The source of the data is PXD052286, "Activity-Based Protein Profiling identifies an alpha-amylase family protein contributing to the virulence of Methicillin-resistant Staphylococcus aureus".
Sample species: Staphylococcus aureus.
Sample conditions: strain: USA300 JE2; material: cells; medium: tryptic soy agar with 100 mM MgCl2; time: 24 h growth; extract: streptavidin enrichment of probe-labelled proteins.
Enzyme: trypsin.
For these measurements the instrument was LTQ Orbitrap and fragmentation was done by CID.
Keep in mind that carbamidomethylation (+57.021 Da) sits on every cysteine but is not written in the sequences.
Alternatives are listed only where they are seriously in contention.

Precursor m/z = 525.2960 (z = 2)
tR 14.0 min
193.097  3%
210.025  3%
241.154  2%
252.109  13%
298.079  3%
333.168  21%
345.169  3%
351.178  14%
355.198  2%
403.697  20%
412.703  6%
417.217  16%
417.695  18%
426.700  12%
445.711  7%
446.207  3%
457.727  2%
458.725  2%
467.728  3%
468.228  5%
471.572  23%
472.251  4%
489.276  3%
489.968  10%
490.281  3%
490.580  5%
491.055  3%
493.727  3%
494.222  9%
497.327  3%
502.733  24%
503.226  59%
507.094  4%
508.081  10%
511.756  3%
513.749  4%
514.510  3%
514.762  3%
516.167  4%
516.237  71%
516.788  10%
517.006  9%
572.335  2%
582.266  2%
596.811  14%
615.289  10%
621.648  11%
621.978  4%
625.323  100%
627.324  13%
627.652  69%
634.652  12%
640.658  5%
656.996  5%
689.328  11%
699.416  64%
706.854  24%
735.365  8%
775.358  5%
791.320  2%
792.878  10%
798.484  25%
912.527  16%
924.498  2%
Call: HNVPITVNR (very strong, 98%)
PTMs: none | Elemental formula: C45H76N16O13 | Theoretical neutral mass: 1048.5778 Da | Error: -0.3 ppm | Matched intensity: 20% | Backbone bonds with an ion: 4 of 8 | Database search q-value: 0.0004 | Observed mass: 1048.577 Da | Order taken from the database: P4-I5, T6-R9
Matched peaks: 489.276 (y4+), 699.416 (y6+), 798.484 (y7+), 912.527 (y8+), 252.109 (b2+), 351.178 (b3+), 472.251 (y4-NH3+), 333.168 (b3-H2O+), 516.788 (precursor-NH3++)